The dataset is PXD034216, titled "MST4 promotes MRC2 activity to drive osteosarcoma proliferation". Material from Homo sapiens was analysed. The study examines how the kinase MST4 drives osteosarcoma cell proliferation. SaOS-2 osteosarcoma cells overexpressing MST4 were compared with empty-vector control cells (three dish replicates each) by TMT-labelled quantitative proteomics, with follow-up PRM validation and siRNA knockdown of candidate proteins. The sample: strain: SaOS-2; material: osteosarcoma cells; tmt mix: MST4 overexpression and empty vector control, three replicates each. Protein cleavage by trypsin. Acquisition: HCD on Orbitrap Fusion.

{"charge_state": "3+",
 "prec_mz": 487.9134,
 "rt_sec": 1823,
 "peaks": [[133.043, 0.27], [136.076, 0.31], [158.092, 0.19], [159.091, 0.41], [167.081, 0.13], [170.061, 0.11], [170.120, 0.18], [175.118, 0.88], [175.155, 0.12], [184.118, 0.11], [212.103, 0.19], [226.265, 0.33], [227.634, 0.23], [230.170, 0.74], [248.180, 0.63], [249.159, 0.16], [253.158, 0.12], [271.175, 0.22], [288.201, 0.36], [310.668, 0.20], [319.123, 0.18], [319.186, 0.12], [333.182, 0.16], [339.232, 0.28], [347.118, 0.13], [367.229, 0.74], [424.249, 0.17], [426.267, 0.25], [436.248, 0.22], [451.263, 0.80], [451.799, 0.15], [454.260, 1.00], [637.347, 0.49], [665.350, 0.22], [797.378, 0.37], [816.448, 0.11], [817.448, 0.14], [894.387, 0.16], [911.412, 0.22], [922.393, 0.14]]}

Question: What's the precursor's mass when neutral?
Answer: It is 1460.718 Da, since (m/z − 1.00728) × 3 gives that value.

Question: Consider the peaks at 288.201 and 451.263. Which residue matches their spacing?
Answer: The residue mass of tyrosine (Y) is 163.063, which matches the gap of 163.062.

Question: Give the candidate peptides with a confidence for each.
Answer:
  [TMT6plex]-HSPNC[Carbamidomethyl]WYLR (99%)

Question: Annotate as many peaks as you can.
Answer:
- b2, 454.260
- y1, 175.118
- y3, 451.263
- b1, 367.229
- tag ion, 230.170
- y4, 637.347
- immonium W, 159.091
- y5, 797.378
- y2, 288.201
- immonium Y, 136.076
- a1, 339.232
- immonium C(cam), 133.043
- a2, 426.267
- b2(2+), 227.634
- y6, 911.412
- b2-H2O, 436.248
- y2-NH3, 271.175
- b4, 665.350
- y4-NH3(2+), 310.668
- int. PN, 212.103
- y1-NH3, 158.092
- int. C[Carbamidomethyl]W-CO, 319.123
- y6-NH3, 894.387
- b4(2+), 333.182
- int. C[Carbamidomethyl]W, 347.118
- b1(2+), 184.118

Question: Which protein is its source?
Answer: Small ribosomal subunit protein mS27 (MRPS27, Q92552), residues 97 to 105.

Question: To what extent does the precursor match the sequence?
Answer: Error -0.2 ppm vs. calculated m/z 487.9135.

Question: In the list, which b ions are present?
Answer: b1, b2 and b4.

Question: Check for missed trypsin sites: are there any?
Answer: None were missed.